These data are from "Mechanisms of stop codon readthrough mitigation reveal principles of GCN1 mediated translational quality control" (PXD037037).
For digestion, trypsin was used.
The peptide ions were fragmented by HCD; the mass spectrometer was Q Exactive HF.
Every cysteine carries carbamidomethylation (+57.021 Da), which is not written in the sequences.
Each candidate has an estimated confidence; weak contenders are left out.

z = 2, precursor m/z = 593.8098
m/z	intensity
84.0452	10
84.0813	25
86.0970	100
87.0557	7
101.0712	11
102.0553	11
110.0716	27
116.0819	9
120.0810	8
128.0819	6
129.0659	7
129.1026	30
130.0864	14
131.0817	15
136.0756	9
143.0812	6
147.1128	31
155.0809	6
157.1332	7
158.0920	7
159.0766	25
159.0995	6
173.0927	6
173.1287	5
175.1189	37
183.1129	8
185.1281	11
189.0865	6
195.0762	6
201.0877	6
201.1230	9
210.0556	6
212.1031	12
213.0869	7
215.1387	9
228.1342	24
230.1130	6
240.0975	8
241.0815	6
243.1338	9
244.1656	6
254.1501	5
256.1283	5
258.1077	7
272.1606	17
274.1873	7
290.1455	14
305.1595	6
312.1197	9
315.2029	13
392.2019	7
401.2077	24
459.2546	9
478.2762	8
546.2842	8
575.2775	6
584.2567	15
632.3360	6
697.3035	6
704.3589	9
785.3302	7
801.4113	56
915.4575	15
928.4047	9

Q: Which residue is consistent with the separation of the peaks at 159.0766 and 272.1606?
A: A difference of 113.0840 is observed; it matches leucine or isoleucine (L/I), residue mass 113.0841.

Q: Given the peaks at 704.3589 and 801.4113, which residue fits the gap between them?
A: Spacing 97.0524 -> proline (P), residue mass 97.0528.

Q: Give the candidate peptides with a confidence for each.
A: SAINPGTSGSPAK
Confidence: very high

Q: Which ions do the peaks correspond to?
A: immonium K-NH3 84.0813, immonium L/I 86.0970, immonium N 87.0557, y1-H2O 129.1026, y1-NH3 130.0864, a2 131.0817, y1 147.1128, PG internal 155.0809, AI-CO internal 157.1332, b2 159.0766, AI internal 185.1281, TS internal 189.0865, y2-NH3 201.1230, NP internal 212.1031, IN internal 228.1342, a3 244.1656, b3-H2O 254.1501, PGT internal 256.1283, b3 272.1606, y3 315.2029, y9-H2O(2+) 392.2019, y9(2+) 401.2077, y5 459.2546, y6 546.2842, y8 704.3589, y9 801.4113, y10 915.4575

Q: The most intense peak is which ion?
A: m/z 86.0970: immonium L/I, the immonium ion of leucine or isoleucine.

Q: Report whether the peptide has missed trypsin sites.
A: No site was missed.

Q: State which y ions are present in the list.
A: y1, y3, y5, y6, y8, y9 and y10.